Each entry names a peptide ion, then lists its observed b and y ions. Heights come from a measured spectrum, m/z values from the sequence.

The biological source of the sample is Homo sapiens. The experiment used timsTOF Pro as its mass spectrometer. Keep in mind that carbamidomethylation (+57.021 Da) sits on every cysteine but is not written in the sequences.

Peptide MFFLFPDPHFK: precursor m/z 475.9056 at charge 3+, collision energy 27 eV
279.12	999	b(2)
294.18	682	y(2)
370.69	833	y(6)++
426.18	745	b(3)
431.24	809	y(3)
528.29	919	y(4)
740.37	674	y(6)
887.44	333	y(7)
1000.53	634	y(8)

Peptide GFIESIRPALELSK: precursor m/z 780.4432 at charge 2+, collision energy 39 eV
347.23	773	y(3)
757.45	107	y(7)
803.44	844	b(7)
971.53	345	b(9)
1026.63	999	y(9)
1084.61	678	b(10)
1113.66	999	y(10)
1213.66	416	b(11)
1242.71	809	y(11)
1326.74	797	b(12)
1413.77	666	b(13)

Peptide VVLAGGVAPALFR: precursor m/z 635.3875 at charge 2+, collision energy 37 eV
312.23	137	b(3)
322.19	233	y(2)
383.27	131	b(4)
435.27	107	y(3)
506.31	179	y(4)
596.38	143	b(7)
603.36	999	y(5)
674.40	127	y(6)
773.47	301	y(7)
830.49	412	y(8)
887.51	760	y(9)
958.55	382	y(10)
1071.63	261	y(11)

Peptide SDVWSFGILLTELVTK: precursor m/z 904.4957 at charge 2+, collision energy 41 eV
302.13	999	b(3)
575.25	743	b(5)
803.49	534	y(7)
916.57	558	y(8)
1005.50	523	b(9)
1233.75	906	y(11)

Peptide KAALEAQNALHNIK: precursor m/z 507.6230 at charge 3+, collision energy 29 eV
374.24	502	y(3)
511.30	497	y(4)
513.30	539	b(5)
584.34	563	b(6)
624.38	436	y(5)
625.85	242	y(11)++
631.34	999	b(12)++
712.40	303	b(7)
809.46	333	y(7)
826.44	303	b(8)
897.48	375	b(9)
1008.56	194	y(9)
1010.56	472	b(10)